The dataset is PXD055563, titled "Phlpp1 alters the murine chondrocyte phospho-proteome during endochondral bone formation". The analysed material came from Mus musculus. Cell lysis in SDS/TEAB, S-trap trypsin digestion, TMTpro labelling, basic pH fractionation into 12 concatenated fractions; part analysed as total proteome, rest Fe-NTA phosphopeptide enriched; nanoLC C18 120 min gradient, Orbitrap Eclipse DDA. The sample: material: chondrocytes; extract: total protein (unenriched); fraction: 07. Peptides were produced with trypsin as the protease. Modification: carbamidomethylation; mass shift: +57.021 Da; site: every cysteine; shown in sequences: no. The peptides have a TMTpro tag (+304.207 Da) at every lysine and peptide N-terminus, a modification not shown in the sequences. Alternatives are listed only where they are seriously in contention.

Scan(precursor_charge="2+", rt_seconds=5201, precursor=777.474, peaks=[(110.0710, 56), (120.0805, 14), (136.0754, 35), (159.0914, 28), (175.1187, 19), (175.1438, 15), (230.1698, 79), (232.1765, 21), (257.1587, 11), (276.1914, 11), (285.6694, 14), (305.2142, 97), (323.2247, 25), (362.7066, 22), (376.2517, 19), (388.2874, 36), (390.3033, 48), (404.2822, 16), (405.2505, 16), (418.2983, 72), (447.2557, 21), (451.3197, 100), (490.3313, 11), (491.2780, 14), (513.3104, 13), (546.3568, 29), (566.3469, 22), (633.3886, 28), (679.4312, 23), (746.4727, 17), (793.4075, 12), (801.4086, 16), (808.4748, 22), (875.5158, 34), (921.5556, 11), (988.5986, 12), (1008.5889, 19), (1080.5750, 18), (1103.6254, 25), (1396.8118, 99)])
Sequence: IQSLELDK
Probability: 99%
Runners-up: none found
Elemental formula: C57[13C]14H122N12[15N]4O21
Explained intensity: 47%
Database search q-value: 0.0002
Precursor neutral mass: 1552.933 Da
Assignments: 305.2142 [intact tag], 390.3033 [a1], 418.2983 [b1], 451.3197 [y1], 546.3568 [b2], 566.3469 [y2], 633.3886 [b3], 679.4312 [y3], 746.4727 [b4], 808.4748 [y4], 875.5158 [b5], 921.5556 [y5], 988.5986 [b6], 1008.5889 [y6], 1103.6254 [b7]